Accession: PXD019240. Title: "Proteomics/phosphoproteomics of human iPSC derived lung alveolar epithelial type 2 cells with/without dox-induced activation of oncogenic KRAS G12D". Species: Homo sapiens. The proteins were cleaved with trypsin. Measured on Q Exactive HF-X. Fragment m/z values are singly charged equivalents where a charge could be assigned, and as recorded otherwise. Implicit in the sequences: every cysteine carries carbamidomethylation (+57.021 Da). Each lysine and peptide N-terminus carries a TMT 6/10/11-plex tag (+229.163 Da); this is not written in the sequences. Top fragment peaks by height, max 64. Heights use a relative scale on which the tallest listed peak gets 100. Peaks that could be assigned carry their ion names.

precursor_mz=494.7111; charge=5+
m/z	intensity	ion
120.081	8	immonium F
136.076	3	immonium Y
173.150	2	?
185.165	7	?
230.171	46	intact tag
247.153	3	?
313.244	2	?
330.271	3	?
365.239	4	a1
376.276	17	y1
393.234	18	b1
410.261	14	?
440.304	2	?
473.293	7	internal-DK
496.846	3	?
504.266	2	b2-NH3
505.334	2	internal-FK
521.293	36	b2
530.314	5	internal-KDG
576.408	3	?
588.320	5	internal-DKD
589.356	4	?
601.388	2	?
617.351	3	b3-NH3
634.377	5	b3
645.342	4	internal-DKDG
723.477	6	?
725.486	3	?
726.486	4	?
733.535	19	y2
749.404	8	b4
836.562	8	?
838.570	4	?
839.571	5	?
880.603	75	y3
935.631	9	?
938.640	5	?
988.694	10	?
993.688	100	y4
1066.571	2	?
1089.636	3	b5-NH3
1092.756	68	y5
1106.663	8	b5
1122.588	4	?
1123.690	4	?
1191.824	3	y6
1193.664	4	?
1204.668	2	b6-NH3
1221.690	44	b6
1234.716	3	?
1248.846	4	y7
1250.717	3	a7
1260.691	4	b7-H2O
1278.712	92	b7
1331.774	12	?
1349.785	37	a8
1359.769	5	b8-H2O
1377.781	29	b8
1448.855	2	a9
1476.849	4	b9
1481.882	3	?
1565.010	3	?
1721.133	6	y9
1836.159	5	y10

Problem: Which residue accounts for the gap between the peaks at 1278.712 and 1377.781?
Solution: Gap of 99.069 observed, consistent with residue mass 99.068 for valine (V).

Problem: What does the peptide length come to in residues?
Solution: 13 amino acid residues.

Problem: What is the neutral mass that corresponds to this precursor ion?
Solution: The expression (m/z − 1.00728) × 5 evaluates to 2468.519 Da.

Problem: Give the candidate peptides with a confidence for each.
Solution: YQLDKDGVVLFKK (confidence 99%)